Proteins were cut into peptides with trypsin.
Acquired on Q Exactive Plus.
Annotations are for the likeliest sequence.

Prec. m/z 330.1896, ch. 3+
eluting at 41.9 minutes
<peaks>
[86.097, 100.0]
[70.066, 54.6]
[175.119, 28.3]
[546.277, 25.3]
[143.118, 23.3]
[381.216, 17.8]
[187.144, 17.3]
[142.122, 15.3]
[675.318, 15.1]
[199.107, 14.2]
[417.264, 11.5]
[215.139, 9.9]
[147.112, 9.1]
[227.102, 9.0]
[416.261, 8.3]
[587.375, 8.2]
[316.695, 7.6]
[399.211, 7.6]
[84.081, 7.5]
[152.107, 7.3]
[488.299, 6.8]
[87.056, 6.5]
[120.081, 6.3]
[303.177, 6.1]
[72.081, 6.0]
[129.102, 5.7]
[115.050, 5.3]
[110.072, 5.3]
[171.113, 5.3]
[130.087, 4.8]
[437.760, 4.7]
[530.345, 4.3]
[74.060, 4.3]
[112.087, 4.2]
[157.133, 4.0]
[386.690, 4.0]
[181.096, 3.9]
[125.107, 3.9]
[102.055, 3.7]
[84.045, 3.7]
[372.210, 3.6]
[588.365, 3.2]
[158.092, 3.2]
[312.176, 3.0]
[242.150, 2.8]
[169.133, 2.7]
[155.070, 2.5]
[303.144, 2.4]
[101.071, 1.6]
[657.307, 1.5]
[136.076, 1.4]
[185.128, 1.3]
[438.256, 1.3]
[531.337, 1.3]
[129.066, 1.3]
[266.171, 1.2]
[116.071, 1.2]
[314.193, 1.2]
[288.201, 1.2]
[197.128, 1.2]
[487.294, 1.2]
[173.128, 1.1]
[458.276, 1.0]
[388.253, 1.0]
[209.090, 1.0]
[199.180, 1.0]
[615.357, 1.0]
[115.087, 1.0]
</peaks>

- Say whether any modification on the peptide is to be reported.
  No, none.

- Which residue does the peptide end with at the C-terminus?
  Arginine [R].

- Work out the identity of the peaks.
  y1 (175.119); y4 (531.337); y4^2+ (266.171); y5^2+ (316.695); y6^2+ (381.216); y7^2+ (437.760); b2 (115.050); y1-NH3 (158.092); y2-NH3 (314.193); y5-NH3 (615.357); y6-H2O^2+ (372.210); b8-NH3^2+ (399.211); a2 (87.056); immonium T (74.060); immonium E-H2O (84.045); immonium L/I (86.097); immonium E (102.055); immonium R-NH3 (112.087)

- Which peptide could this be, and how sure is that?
  GGLETSLRR 98%

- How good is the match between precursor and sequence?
  The theoretical value, m/z 330.1893, yields a relative error of +0.8 ppm.

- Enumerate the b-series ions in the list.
  b2.